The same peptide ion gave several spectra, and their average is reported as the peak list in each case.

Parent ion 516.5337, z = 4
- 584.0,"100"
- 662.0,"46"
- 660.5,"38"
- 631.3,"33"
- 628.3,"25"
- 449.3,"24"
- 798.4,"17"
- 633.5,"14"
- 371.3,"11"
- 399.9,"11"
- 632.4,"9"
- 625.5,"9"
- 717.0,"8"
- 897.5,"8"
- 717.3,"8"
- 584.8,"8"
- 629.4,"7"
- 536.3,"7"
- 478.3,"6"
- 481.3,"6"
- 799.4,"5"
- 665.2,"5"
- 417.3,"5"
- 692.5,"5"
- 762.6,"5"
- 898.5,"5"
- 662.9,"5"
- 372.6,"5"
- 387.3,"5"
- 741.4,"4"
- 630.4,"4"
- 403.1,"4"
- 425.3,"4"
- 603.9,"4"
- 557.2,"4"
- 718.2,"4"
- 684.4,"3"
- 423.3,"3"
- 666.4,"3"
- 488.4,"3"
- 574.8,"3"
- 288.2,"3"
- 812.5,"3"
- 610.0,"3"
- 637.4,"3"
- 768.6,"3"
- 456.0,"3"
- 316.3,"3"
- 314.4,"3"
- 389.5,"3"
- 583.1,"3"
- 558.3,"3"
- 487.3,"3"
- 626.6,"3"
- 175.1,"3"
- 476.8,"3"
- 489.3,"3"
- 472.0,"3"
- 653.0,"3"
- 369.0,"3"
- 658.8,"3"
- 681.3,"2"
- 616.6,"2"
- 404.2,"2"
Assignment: RAEAEALGVPPDLIEDVLR, confident
Mods: none
Calculated mass: 2062.1059 Da
Cleavages seen: 10 of 18
Source protein: T-protein (tyrA, P07023)
Location: 58-76
Residues whose order the peaks leave open: R1-E5, P10-L13, E15-D16
Peak labels: 175.1 = y1, 288.2 = y2, 371.3 = b7^2, 387.3 = y3, 399.9 = b8^2, 449.3 = b9^2, 557.2 = b5, 584.0 = y10^2, 628.3 = b6, 629.4 = b6+i, 631.3 = y5, 632.4 = y5+i, 633.5 = y11^2, 660.5 = b13^2, 662.0 = y12^2, 717.0 = b14^2, 741.4 = b7, 798.4 = b8, 799.4 = b8+i, 897.5 = b9, 898.5 = b9+i

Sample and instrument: Sample source (organism): Escherichia coli. Method used for fragmentation: CID. The fragment scans are low resolution (about ±0.5 m/z).